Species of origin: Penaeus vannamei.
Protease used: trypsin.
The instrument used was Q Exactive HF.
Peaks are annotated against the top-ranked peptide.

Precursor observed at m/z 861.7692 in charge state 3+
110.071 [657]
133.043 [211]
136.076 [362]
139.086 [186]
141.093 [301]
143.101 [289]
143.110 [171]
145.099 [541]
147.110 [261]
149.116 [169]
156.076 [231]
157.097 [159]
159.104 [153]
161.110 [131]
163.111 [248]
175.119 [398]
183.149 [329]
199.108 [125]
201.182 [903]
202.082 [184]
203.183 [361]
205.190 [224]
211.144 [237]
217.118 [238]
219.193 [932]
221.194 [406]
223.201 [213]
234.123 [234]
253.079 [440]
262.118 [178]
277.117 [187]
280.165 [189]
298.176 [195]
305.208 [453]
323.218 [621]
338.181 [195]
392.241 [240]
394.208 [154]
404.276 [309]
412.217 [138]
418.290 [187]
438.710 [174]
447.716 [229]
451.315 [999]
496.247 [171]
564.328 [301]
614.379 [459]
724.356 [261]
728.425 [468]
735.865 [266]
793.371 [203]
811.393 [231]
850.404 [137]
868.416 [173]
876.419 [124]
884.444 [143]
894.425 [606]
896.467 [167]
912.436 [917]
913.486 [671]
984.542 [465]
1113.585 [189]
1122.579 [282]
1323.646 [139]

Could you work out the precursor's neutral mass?
In daltons, 2582.286, from (m/z − 1.00728) × 3.

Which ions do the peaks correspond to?
133.043: C(cam) immonium
136.076: Y immonium
280.165: int PLS-18
298.176: int PLS
392.241: b1
412.217: int PLSN
451.315: y1
564.328: b3
614.379: y2
724.356: b4
728.425: y3
793.371: b5-18
811.393: b5
884.444: a6
894.425: b6-18
896.467: y5-17
912.436: b6
984.542: y6
1113.585: y7
1122.579: b8
1323.646: b10

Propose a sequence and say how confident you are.
[iTRAQ8plex]-STAC[Carbamidomethyl]STPLSNFEAGQNYK[iTRAQ8plex]
Probability correct: 0.99

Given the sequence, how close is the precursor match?
Calculated m/z 861.7705 implies an error of -1.5 ppm.

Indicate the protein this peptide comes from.
Isoleucine--tRNA ligase, cytoplasmic (C7M84_018898, A0A3R7NPF7), residues 273 to 290.

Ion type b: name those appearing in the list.
b1, b3, b4, b5, b6, b8 and b10.